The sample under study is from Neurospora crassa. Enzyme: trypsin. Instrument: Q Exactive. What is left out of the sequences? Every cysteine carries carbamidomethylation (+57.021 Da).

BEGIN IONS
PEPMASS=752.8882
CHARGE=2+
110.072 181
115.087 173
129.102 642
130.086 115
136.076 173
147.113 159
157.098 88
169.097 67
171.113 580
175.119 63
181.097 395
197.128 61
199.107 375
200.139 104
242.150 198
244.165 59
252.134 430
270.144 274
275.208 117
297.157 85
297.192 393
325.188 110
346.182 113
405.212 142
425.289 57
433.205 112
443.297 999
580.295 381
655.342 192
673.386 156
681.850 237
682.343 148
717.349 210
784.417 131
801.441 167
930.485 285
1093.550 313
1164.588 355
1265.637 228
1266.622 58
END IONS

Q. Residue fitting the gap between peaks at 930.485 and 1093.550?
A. Delta = 163.065; match: tyrosine (Y) (residue mass 163.063).

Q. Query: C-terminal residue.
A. K, that is, lysine.

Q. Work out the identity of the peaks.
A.
| m/z | ion |
|---|---|
| 115.087 | a2 |
| 129.102 | y1-18 |
| 130.086 | y1-17 |
| 136.076 | imm(Y) |
| 147.113 | y1 |
| 252.134 | APT-18 internal |
| 270.144 | APT internal |
| 275.208 | y2 |
| 297.192 | PAK internal |
| 425.289 | y4-18 |
| 433.205 | PTAY internal |
| 443.297 | y4 |
| 673.386 | y6 |
| 681.850 | y12^2 |
| 784.417 | y7-17 |
| 801.441 | y7 |
| 930.485 | y8 |
| 1093.550 | y9 |
| 1164.588 | y10 |
| 1265.637 | y11 |

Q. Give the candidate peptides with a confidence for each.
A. AAPTAYEQTEPAKK
How sure: very high

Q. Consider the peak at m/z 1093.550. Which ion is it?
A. The m/z 1093.550 peak is y9, meaning the last 9 residues (YEQTEPAKK), charge 1+.

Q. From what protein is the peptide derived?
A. DUF866 domain-containing protein (NCU08505, Q7SC96), residues 81 to 94.

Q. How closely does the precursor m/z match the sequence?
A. Calc. m/z 752.8857, error +3.3 ppm.

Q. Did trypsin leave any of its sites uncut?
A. Yes, 1: after K13.